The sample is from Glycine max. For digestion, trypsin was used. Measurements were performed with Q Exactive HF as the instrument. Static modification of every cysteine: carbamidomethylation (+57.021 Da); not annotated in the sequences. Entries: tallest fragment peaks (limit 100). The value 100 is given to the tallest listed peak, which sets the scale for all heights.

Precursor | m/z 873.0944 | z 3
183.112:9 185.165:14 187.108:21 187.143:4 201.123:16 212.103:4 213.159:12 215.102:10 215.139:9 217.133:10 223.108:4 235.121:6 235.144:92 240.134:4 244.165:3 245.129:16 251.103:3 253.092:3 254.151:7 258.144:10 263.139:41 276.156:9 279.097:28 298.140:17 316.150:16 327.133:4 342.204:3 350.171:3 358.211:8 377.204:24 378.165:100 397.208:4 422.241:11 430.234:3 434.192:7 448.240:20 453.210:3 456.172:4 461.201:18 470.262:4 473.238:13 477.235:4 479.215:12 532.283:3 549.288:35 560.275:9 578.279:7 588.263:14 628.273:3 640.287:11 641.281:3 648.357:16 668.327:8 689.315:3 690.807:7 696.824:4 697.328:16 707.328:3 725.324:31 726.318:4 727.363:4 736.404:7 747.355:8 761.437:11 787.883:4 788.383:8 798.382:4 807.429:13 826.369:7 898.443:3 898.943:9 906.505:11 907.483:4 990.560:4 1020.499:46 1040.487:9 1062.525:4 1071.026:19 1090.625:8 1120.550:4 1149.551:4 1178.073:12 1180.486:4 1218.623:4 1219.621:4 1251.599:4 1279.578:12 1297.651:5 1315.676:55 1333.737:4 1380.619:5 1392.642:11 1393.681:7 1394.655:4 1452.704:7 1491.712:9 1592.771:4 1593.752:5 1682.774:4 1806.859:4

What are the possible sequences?
VYDVTPFLDDHPGGDEVLVTATEK
Reliability: very strong
Alternative assignments: none in contention

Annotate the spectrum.
183.112: int VT-H2O, 185.165: int VL-CO, 187.108: int DV-CO, 201.123: int VT, 212.103: int PGG, 213.159: int VL, 215.102: int DV, 235.121: int HP, 235.144: a2, 245.129: b2-H2O, 251.103: int YD-CO, 253.092: int DH, 258.144: y2-H2O, 263.139: b2, 276.156: y2, 279.097: int YD, 298.140: int DVT-H2O, 316.150: int DVT, 342.204: int EVL, 350.171: a3, 358.211: int PFL, 377.204: y3, 378.165: b3, 422.241: y8-NH3^2, 430.234: y4-H2O, 448.240: y4, 456.172: int PGGDE, 473.238: int PFLD, 477.235: b4, 479.215: int YDVT, 549.288: y5, 560.275: b5-H2O, 578.279: b5, 588.263: int PFLDD, 648.357: y6, 725.324: int PFLDDH, 761.437: y7, 898.443: y17^2, 1020.499: y19^2, 1071.026: y20^2, 1120.550: y21^2, 1178.073: y22^2, 1218.623: y12, 1219.621: y12 isotope, 1297.651: y13-H2O, 1315.676: y13, 1682.774: y16